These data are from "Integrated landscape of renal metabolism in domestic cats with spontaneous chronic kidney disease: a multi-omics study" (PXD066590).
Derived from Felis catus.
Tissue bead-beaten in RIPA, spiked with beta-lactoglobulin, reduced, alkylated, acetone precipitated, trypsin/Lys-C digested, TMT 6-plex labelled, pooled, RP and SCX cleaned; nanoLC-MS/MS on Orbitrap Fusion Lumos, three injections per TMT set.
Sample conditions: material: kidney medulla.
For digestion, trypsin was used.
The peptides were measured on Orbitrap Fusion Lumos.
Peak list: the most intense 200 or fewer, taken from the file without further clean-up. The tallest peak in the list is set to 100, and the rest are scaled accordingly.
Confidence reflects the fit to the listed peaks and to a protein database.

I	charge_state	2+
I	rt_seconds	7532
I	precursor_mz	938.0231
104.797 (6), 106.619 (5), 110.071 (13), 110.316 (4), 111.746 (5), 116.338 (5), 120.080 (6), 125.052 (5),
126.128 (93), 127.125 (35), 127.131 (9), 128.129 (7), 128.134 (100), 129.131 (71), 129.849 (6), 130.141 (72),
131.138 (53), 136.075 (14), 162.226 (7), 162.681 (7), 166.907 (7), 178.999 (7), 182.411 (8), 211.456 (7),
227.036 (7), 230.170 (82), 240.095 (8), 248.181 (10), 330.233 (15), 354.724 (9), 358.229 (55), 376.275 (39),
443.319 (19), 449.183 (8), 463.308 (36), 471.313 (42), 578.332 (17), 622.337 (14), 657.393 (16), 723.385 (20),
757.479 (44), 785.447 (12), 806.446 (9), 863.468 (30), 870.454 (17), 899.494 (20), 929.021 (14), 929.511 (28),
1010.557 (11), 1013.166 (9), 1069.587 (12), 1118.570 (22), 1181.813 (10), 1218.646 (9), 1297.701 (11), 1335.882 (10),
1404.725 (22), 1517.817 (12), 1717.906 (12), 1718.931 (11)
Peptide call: [+229.1629]-QIWQNLGLDDSK[+229.1629] - 99%
PTMs: a TMT 6/10/11-plex tag on the N-terminus and a TMT 6/10/11-plex tag on K12; Chemical formula: C78[13C]8H137N19[15N]2O25; Precursor error: +0.7 ppm; Share of listed intensity explained: 73%; Bonds covered: 10 of 11; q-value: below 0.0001; Protein: Alanine--tRNA ligase (AARS1, A0ABI7WAV0); Protein positions: 154-165; Observed mass: 1874.032 Da
Peaks accounted for: 376.275 -> y1 +K[+229.1629], 463.308 -> y2 +S, 578.332 -> y3 +D, 806.446 -> y5 +LD, 863.468 -> y6 +G, 1218.646 -> y9 +QNL, 1404.725 -> y10 +W, 1517.817 -> y11 +I, 358.229 -> b1 +[+229.1629]-Q, 471.313 -> b2 +I, 657.393 -> b3 +W, 785.447 -> b4 +Q, 899.494 -> b5 +N, 1297.701 -> b9, 330.233 -> a1, 443.319 -> a2, 929.021 -> p-H2O(2+), 929.511 -> p-NH3(2+), 230.170 -> cleaved tag, 126.128 -> reporter, 127.125 -> reporter, 127.131 -> reporter, 128.129 -> reporter, 128.134 -> reporter, 129.131 -> reporter, 130.141 -> reporter, 131.138 -> reporter